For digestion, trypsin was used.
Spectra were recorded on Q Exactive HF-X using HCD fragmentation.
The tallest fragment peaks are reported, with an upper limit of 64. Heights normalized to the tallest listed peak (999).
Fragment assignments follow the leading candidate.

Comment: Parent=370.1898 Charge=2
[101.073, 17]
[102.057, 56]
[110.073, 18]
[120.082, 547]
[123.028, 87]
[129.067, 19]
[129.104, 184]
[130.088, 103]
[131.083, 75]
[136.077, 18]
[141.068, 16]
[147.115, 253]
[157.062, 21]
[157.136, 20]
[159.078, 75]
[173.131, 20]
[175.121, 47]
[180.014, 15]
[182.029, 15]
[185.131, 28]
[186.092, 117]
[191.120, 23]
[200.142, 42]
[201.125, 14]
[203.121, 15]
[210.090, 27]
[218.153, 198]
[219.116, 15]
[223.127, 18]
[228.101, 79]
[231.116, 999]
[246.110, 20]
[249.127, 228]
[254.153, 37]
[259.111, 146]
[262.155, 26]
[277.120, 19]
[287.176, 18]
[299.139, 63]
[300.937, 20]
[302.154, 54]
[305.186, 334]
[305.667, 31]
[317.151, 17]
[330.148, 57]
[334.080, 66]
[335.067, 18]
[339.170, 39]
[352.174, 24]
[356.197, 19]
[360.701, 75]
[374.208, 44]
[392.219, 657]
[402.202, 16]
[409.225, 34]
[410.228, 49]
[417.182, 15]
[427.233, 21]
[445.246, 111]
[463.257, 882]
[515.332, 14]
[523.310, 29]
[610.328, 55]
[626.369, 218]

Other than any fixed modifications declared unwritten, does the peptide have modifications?
Nope.

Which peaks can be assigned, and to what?
mz,ion
147.115,y1 +K
218.153,y2 +A
305.186,y3 +S
392.219,y4 +S
463.257,y5 +A
610.328,y6 +F
305.667,y6^2
277.120,b2 +EF
129.104,y1-H2O
130.088,y1-NH3
200.142,y2-H2O
201.125,y2-NH3
287.176,y3-H2O
374.208,y4-H2O
445.246,y5-H2O
223.127,y5-H2O^2
259.111,b2-H2O
330.148,b3-H2O
417.182,b4-H2O
102.057,a1
249.127,a2
131.083,internal AS-CO
141.068,internal AS-H2O
159.078,internal AS
191.120,internal FA-CO
219.116,internal FA
228.101,internal ASS-H2O
246.110,internal ASS
317.151,internal ASSA
120.082,imm(F)

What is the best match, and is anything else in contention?
EFASSAK 99%

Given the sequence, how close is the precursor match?
The expected m/z is 370.1847, making the error +13.8 ppm.

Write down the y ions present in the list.
y1, y2, y3, y4, y5 and y6.

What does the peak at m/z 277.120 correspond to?
m/z 277.120: b2, the first 2 residues (EF), charge 1+.